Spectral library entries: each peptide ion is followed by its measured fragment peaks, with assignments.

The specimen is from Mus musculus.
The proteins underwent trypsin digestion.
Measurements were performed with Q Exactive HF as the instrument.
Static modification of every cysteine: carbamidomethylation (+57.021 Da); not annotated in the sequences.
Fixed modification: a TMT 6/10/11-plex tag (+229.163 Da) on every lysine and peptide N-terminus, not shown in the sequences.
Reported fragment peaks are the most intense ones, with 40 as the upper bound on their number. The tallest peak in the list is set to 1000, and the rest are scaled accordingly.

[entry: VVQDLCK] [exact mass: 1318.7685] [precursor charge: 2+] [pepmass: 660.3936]
peak, Ion m/z, abundance, Ion
1, 230.1704, 1000, cleaved tag
2, 329.2386, 293, b1
3, 376.2759, 264, y1
4, 671.3934, 242, b4
5, 301.2439, 216, a1
6, 400.2575, 177, 
7, 649.3916, 148, y3
8, 428.3073, 122, b2
9, 110.0718, 119, 
10, 536.3070, 117, y2
11, 991.5452, 98, y6
12, 1162.6525, 97, 
13, 1165.6613, 81, 
14, 616.4240, 76, 
15, 764.4185, 70, y4
16, 188.1598, 69, 
17, 175.1192, 65, 
18, 892.4784, 61, y5
19, 173.1497, 57, 
20, 345.1973, 56, 
21, 556.3669, 55, b3
22, 176.1598, 52, 
23, 1161.6522, 50, 
24, 784.4784, 46, b5
25, 186.1531, 45, 
26, 136.0759, 41, 
27, 575.3074, 40, 
28, 229.1664, 38, 
29, 343.1613, 34, int. VQD
30, 456.7998, 33, 
31, 875.4496, 32, y5-NH3
32, 547.3126, 32, 
33, 447.2483, 32, 
34, 343.2541, 31, 
35, 102.0555, 31, 
36, 273.2126, 31, 
37, 213.0873, 30, 
38, 473.3283, 30, 
39, 175.1567, 29, 
40, 120.0811, 29, 
$$$$
Match confidence: almost certain

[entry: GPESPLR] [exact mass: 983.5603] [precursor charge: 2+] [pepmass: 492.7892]
peak, Ion m/z, abundance, Ion
1, 230.1705, 1000, cleaved tag
2, 110.0719, 689, 
3, 175.1192, 496, y1
4, 376.2762, 452, 
5, 600.3208, 356, b4
6, 475.3453, 199, 
7, 487.3087, 190, 
8, 287.1918, 180, b1
9, 513.2892, 178, b3
10, 827.4394, 142, 
11, 158.0928, 140, y1-NH3
12, 472.2892, 137, y4
13, 582.3107, 136, b4-H2O
14, 367.2297, 133, 
15, 288.2041, 132, y2
16, 438.2681, 124, 
17, 572.3265, 121, a4
18, 273.2133, 111, 
19, 830.4531, 109, 
20, 504.3377, 104, 
21, 188.1602, 97, 
22, 829.4515, 90, 
23, 567.2993, 90, 
24, 183.1497, 87, 
25, 826.4420, 87, 
26, 116.0709, 76, 
27, 480.2664, 73, 
28, 365.2389, 73, 
29, 298.0490, 72, 
30, 153.0660, 71, 
31, 485.2920, 69, a3
32, 136.0760, 65, 
33, 157.0974, 63, 
34, 211.1446, 63, 
35, 185.0922, 60, 
36, 306.7053, 59, 
37, 316.0598, 59, 
38, 683.4413, 57, 
39, 259.1974, 57, a1
40, 176.1602, 57, 
$$$$
Match confidence: almost certain

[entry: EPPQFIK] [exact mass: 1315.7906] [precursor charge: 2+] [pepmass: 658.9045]
peak, Ion m/z, abundance, Ion
1, 230.1703, 1000, cleaved tag
2, 331.2178, 598, a1
3, 359.2128, 562, b1
4, 376.2759, 532, y1
5, 958.5935, 429, y6
6, 636.4288, 409, y3
7, 489.3601, 298, y2
8, 861.5402, 285, y5
9, 226.1187, 229, int. PQ
10, 470.2402, 192, int. PPQF
11, 479.8003, 176, y6^2
12, 764.4874, 139, y4
13, 456.2658, 136, b2
14, 323.1714, 136, int. PPQ
15, 373.1873, 135, int. PQF
16, 442.2452, 111, 
17, 747.4614, 102, y4-NH3
18, 431.2739, 102, y5^2
19, 583.3245, 101, int. PPQFI
20, 555.3293, 91, 
21, 801.4675, 83, 
22, 188.1597, 81, 
23, 804.4752, 76, 
24, 681.3781, 73, b4
25, 173.1496, 73, 
26, 800.4578, 67, 
27, 828.4463, 63, b5
28, 101.0715, 61, immonium Q
29, 115.0870, 61, 
30, 175.1564, 59, 
31, 186.1531, 57, 
32, 110.0718, 56, 
33, 373.7417, 55, 
34, 601.3350, 48, 
35, 198.1239, 47, int. PQ-CO
36, 1159.6758, 42, 
37, 1161.6818, 41, 
38, 195.1129, 40, int. PP
39, 120.0811, 40, immonium F
40, 305.1610, 38, 
$$$$
Match confidence: almost certain

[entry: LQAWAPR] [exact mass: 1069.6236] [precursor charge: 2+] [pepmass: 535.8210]
peak, Ion m/z, abundance, Ion
1, 230.1706, 1000, cleaved tag
2, 542.3511, 908, b3
3, 255.1456, 655, y2-NH3
4, 471.3136, 542, b2
5, 159.0920, 501, immonium W
6, 913.5073, 479, 
7, 175.1193, 346, y1
8, 136.0761, 314, 
9, 916.5157, 294, 
10, 272.1721, 279, y2
11, 343.2548, 262, b1
12, 728.4420, 260, 
13, 912.5061, 251, 
14, 514.3558, 234, a3
15, 110.0719, 219, 
16, 315.2597, 206, a1
17, 103.0396, 200, 
18, 700.4365, 198, 
19, 140.0822, 191, 
20, 158.0927, 182, y1-NH3
21, 376.2762, 175, 
22, 115.0872, 165, 
23, 799.4692, 154, b5
24, 326.1828, 141, y3-NH3
25, 112.0876, 128, immonium R-NH3
26, 600.3256, 121, y5
27, 343.2100, 111, y3
28, 212.1398, 109, 
29, 841.4688, 104, 
30, 386.1827, 101, int. QAW
31, 299.0626, 97, 
32, 443.2820, 96, 
33, 188.1598, 92, 
34, 200.1032, 90, int. QA
35, 101.0716, 89, immonium Q
36, 504.3356, 87, 
37, 728.3750, 85, 
38, 133.0863, 85, 
39, 670.4103, 79, 
40, 529.2912, 74, y4
$$$$
Match confidence: almost certain